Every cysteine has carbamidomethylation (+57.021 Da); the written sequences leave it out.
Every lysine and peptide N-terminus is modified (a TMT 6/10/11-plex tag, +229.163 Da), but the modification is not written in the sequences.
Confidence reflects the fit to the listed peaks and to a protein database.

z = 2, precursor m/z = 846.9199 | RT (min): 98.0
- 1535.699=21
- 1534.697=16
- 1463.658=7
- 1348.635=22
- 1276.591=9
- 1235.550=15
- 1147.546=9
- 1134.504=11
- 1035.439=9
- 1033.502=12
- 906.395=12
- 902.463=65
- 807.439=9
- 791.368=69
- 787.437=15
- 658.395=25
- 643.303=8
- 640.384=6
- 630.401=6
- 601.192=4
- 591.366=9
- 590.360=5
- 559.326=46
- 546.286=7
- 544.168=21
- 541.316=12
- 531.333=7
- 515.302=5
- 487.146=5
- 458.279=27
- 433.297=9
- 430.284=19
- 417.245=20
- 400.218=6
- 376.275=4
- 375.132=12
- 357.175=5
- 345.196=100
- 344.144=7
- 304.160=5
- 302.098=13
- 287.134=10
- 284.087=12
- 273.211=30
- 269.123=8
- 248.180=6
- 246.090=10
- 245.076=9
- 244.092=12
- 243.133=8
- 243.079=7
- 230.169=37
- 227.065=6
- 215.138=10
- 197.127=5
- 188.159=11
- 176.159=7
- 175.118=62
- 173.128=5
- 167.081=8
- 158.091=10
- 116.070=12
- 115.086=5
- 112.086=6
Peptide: DITVEDMNELER
Confidence in the match: confident
Could also be: none in contention
Modifications: only the fixed ones; Mass error: +0.8 ppm; Share of listed intensity explained: 76%; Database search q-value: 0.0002; Protein match: Cyclin-Y (CCNY, Q8ND76); Neutral mass: 1691.825 Da
Fragment ions:
  112.086 imm. R-NH3
  158.091 y1-NH3
  175.118 y1
  197.127 internal-IT-H2O
  215.138 internal-IT
  227.065 internal-ED-H2O
  230.169 whole tag
  243.133 internal-EL
  244.092 internal-NE
  245.076 internal-ED
  246.090 internal-MN
  287.134 y2-NH3
  304.160 y2
  344.144 internal-VED
  345.196 b1
  357.175 internal-NEL
  375.132 internal-MNE
  400.218 y3-NH3
  417.245 y3
  430.284 a2
  458.279 b2
  531.333 a3
  541.316 b3-H2O
  546.286 y4
  559.326 b3
  630.401 a4
  640.384 b4-H2O
  643.303 y5-NH3
  658.395 b4
  787.437 b5
  791.368 y6
  902.463 b6
  906.395 y7
  1033.502 b7
  1035.439 y8
  1134.504 y9
  1147.546 b8
  1235.550 y10
  1276.591 b9
  1348.635 y11

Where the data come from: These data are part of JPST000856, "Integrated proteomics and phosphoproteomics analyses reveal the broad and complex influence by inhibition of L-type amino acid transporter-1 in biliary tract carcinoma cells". Organism: Homo sapiens. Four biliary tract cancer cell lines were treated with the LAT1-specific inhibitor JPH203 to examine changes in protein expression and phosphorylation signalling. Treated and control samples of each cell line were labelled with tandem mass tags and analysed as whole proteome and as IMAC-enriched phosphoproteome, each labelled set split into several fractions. The sample: strain: KKU-100; material: biliary tract cancer cells; extract: whole proteome. The protease here was trypsin. Spectra were acquired on Q Exactive.